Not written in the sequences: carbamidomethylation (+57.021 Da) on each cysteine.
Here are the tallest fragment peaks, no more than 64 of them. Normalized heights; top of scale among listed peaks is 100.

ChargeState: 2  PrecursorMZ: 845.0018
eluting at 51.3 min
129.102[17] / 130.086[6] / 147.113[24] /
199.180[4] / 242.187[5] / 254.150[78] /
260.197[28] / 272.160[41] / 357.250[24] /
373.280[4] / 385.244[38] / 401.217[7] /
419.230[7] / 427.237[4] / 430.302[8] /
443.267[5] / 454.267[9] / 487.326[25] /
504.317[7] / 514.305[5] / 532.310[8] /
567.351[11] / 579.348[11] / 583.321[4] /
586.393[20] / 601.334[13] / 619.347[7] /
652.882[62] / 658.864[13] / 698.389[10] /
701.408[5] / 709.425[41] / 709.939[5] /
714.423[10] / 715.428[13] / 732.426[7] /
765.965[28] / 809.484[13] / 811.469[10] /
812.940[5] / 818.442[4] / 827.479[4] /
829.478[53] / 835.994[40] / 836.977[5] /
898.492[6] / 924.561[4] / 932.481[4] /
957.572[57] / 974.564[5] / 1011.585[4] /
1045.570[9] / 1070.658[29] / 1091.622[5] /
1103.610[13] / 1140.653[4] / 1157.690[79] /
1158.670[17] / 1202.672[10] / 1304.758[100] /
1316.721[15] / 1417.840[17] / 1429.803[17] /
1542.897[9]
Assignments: 147.113 -> y1 +K, 260.197 -> y2 +I, 373.280 -> y3 +L, 430.302 -> y4 +G, 487.326 -> y5 +G, 586.393 -> y6 +V, 715.428 -> y7 +E, 829.478 -> y8 +N, 957.572 -> y9 +K, 1070.658 -> y10 +L, 1157.690 -> y11 +S, 579.348 -> y11++, 1304.758 -> y12 +F, 652.882 -> y12++, 1417.840 -> y13 +I, 709.425 -> y13++, 765.965 -> y14++ +L, 809.484 -> y15++ +S, 272.160 -> b3 +ASL, 385.244 -> b4 +I, 532.310 -> b5 +F, 619.347 -> b6 +S, 732.426 -> b7 +L, 974.564 -> b9 +KN, 1103.610 -> b10 +E, 1202.672 -> b11 +V, 1316.721 -> b13 +GG, 658.864 -> b13++, 1429.803 -> b14 +L, 1542.897 -> b15 +I, 129.102 -> y1-H2O, 130.086 -> y1-NH3, 242.187 -> y2-H2O, 811.469 -> y8-H2O, 1140.653 -> y11-NH3, 254.150 -> b3-H2O, 514.305 -> b5-H2O, 601.334 -> b6-H2O, 714.423 -> b7-H2O, 357.250 -> a4, 504.317 -> a5, 835.994 -> parent-H2O++
Candidates:
1) ASLIFSLKNEVGGLIK: almost certain
PTMs: none; Molecular formula: C78H133N19O22; Calculated mass: 1687.9873 Da; Mass error: +1.1 ppm; Bond coverage: 15 of 15; Measured neutral mass: 1687.989 Da

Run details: Fragmentation used: HCD. These are synthetic peptides, not a digest.